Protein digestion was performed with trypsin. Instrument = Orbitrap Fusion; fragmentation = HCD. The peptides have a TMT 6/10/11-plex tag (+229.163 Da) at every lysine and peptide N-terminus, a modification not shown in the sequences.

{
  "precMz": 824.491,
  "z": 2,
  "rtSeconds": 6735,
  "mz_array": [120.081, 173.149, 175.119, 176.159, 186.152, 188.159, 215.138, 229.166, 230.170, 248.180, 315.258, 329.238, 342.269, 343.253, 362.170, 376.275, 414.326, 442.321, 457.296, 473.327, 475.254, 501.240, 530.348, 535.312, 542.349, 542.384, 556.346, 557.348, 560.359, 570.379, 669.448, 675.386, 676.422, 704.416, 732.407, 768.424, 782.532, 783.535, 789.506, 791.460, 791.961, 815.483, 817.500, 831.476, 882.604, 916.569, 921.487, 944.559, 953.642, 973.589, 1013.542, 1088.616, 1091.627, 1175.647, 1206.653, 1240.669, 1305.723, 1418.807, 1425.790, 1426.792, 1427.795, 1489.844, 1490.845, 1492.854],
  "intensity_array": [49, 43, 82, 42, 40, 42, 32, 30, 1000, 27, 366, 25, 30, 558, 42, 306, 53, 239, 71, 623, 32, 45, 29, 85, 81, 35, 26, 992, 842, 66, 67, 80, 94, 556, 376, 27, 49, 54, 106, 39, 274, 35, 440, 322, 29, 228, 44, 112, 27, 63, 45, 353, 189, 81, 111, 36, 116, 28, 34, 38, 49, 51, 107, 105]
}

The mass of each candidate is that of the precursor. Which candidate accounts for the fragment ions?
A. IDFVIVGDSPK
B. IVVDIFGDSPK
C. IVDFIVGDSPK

(C)

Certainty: near certain
Peaks accounted for:
- y1, 376.275
- y2, 473.327
- y3, 560.359
- y4, 675.386
- y5, 732.407
- y6, 831.476
- y7, 944.559
- y8, 1091.627
- y9, 1206.653
- y10, 1305.723
- b1, 343.253
- b2, 442.321
- b3, 557.348
- b4, 704.416
- b5, 817.500
- b6, 916.569
- b7, 973.589
- b8, 1088.616
- b9, 1175.647
- y3-H2O, 542.349
- a1, 315.258
- a2, 414.326
- a4, 676.422
- a5, 789.506
- p-H2O++, 815.483
- VDF internal, 362.170
- VDFI internal, 475.254
- immonium F, 120.081
- tag ion, 230.170